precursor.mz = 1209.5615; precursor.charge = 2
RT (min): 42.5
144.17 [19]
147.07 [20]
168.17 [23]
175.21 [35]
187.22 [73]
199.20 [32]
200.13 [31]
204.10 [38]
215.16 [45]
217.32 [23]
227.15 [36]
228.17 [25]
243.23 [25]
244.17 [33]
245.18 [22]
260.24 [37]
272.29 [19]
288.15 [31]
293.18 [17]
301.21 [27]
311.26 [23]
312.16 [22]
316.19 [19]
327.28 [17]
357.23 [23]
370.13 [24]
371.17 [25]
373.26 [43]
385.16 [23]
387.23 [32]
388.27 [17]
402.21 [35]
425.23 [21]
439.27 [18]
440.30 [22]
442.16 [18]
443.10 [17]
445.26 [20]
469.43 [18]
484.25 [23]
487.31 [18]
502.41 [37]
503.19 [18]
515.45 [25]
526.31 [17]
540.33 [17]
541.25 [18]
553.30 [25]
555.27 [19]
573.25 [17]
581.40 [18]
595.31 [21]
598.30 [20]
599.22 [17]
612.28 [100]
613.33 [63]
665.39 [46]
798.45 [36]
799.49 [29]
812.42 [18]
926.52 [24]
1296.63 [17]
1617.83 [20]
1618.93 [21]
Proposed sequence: TITGENINTNGDM(ox)DNFYEILK
Confidence: 0.90
Elemental formula: C103H160N26O39S | Calculated mass: 2417.1057 Da | Bonds covered: 7 of 20 | Source protein: Transgelin (408572, A0A7M7R2L6) | Protein's organism: Apis mellifera | Observed mass: 2417.108 Da
Matched peaks:
m/z 147.07: y1
m/z 260.24: y2
m/z 502.41: y4
m/z 665.39: y5
m/z 812.42: y6
m/z 215.16: b2
m/z 316.19: b3
m/z 243.23: y2-NH3
m/z 484.25: b5-H2O
m/z 598.30: b6-H2O
m/z 187.22: a2
m/z 288.15: a3
m/z 373.26: b4 or y3
m/z 926.52: y7 or b9-H2O

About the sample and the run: The sample material stems from Apis mellifera. Recorded for this sample: material: hemocytes; extract: cell-surface tryptic shaving peptides. Cleavage enzyme: trypsin. Data were collected with HCD fragmentation on Orbitrap Exploris 240. The fragment scans are low resolution (about ±0.5 m/z).